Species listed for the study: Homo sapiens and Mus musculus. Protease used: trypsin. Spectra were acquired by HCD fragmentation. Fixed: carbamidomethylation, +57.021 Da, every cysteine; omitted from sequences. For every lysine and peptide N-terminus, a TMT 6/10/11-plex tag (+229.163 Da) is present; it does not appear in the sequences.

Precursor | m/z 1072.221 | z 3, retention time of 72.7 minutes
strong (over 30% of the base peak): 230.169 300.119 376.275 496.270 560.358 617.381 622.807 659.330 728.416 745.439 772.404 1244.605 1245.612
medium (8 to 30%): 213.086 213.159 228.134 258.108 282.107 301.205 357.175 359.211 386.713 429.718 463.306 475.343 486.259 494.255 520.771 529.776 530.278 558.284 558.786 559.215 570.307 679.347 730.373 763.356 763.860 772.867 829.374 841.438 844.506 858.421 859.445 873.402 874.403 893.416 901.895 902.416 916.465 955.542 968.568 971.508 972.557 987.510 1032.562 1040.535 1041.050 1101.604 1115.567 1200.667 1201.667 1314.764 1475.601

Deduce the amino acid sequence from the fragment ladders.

The precursor, m/z 1072.221 with charge state 3+, has neutral mass 3213.641 Da.

y fragments, read from the C-terminus, starting with one water and one proton (19.018):
y1 376.275: +357.257 = K(+229.16)
y2 463.306: +87.031 = S
y3 560.358: +97.052 = P
y4 617.381: +57.023 = G
y5 745.439: +128.058 = Q
y6 844.506: +99.067 = V
y7 972.557: +128.051 = Q
y8 1101.604: +129.047 = E
y9 1200.667: +99.063 = V
The whole peptide (MH+) lies 2013.98 above the last y ion, matching a stretch that the mass alone does not identify

The b ladder begins at 1.007 (a proton) and is read from the N-terminus:
b1 359.211: +358.204 = E with the terminal +229.16
b2 496.270: +137.059 = H
b3 659.330: +163.060 = Y
b4 772.404: +113.074 = L/I
b5 859.445: +87.041 = S
b6 916.465: +57.020 = G
b7 987.510: +71.045 = A
b8 1115.567: +128.057 = Q
b9 1244.605: +129.038 = E

From b 1244.605, y 1200.667 and the neutral mass: 770.38 = a stretch that the mass alone does not identify

Result: EHYLSGAQE<gap 770.38>VEQVQGPSK, incomplete where a mass is shown. L = Leu or Ile.

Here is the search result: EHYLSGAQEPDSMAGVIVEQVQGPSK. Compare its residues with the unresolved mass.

PDSMAGVI accounts for the 770.38 gap (calc. 770.363).
Whole peptide: calculated 3213.638 Da, measured 3213.641.

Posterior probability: 99%
Fragment matches: 376.275 [y(1)], 463.306 [y(2)], 560.358 [y(3)], 617.381 [y(4)], 745.439 [y(5)], 844.506 [y(6)], 972.557 [y(7)], 1101.604 [y(8)], 1200.667 [y(9)], 359.211 [b(1)], 496.270 [b(2)], 659.330 [b(3)], 772.404 [b(4)], 386.713 [b(4)++], 859.445 [b(5)], 916.465 [b(6)], 987.510 [b(7)], 494.255 [b(7)++], 1115.567 [b(8)], 558.284 [b(8)++], 1244.605 [b(9)], 622.807 [b(9)++], 873.402 [b(14)++], 728.416 [y(5)-NH3], 955.542 [y(7)-NH3], 841.438 [b(5)-H2O], 763.356 [b(12)-H2O++], 763.860 [b(12)-NH3++], 829.374 [b(13)-NH3++], 213.086 [internal PD], 213.159 [internal VI], 228.134 [internal QV], 258.108 [internal QE], 282.107 [internal PDS-H2O], 300.119 [internal PDS], 357.175 [internal VEQ], 559.215 [internal PDSMAG], 230.169 [cleaved tag], 558.786 [b(8)++ iso1], 1201.667 [y(9) iso1], 1245.612 [b(9) iso1]